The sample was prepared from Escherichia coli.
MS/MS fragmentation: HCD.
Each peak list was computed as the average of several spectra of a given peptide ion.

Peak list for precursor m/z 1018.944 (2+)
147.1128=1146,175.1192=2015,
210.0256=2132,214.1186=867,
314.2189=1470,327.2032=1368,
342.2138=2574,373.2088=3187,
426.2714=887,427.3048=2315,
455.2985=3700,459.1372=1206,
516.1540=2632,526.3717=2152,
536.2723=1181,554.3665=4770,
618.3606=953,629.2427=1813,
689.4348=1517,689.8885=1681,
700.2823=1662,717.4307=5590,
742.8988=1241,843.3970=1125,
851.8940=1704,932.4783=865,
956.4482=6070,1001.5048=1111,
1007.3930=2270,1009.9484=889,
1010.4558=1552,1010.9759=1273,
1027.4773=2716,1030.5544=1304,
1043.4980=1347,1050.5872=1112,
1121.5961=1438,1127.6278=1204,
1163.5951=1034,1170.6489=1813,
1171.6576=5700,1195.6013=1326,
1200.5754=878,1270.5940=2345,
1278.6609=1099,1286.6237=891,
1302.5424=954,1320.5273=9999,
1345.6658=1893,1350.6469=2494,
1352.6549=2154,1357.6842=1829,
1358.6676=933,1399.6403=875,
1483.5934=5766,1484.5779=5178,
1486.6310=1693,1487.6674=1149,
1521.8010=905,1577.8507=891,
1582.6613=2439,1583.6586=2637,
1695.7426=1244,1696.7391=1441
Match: TGMGGFSEGWAPGEHYPEK [90%]
Mods: none
Chemical formula: C91H125N23O29S
Monoisotopic mass: 2035.8734 Da
Share of listed intensity explained: 24%
Order not fixed by the main ion series: T1-F6, G9-W10, P12-H15, P17-E18
Peak annotations: y1 (147.1128), y3 (373.2088), y4 (536.2723), y8 (956.4482), y9 (1027.4773), y11 (1270.5940), y12 (1399.6403), y13 (1486.6310), b15-H2O (1483.5934), p-H2O++ (1009.9484), p-H2O++ isotope (1010.4558), b15-H2O isotope (1484.5779)